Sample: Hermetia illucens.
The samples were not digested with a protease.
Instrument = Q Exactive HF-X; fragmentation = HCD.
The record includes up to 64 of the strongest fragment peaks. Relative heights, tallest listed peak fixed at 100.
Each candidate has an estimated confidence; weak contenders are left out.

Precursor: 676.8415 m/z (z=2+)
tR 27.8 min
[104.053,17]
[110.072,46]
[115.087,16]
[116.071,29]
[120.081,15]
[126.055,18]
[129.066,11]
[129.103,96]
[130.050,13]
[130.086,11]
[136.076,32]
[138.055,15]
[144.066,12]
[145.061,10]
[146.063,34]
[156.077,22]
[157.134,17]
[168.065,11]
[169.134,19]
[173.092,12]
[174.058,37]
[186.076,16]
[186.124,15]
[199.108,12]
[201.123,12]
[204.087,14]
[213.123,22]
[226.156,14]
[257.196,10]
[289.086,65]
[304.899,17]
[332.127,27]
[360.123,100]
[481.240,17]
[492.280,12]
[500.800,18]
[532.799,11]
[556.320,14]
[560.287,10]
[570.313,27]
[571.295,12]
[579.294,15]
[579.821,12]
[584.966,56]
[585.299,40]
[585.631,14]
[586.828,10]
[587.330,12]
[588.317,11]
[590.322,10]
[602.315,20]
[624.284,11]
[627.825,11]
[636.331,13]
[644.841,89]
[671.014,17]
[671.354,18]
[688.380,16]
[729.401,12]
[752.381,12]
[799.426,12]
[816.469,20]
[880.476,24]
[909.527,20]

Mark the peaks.
624.284 y5, 752.381 y6, 880.476 y7, 532.799 y9^2+, 174.058 b1, 289.086 b2, 360.123 b3, 729.401 b6, 602.315 b10^2+, 560.287 y5-CH4SO, 688.380 y6-CH4SO, 500.800 y9-CH4SO^2+, 146.063 a1, 332.127 a3, 644.841 p-CH4SO^2+, 104.053 imm(M)

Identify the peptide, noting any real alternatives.
(ac)-MDAIKKKM(ox)QAM
Confidence in the match: 99%

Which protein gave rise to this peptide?
Tropomyosin (HERILL_LOCUS14677, A0A7R8V3V7), residues 1 to 11.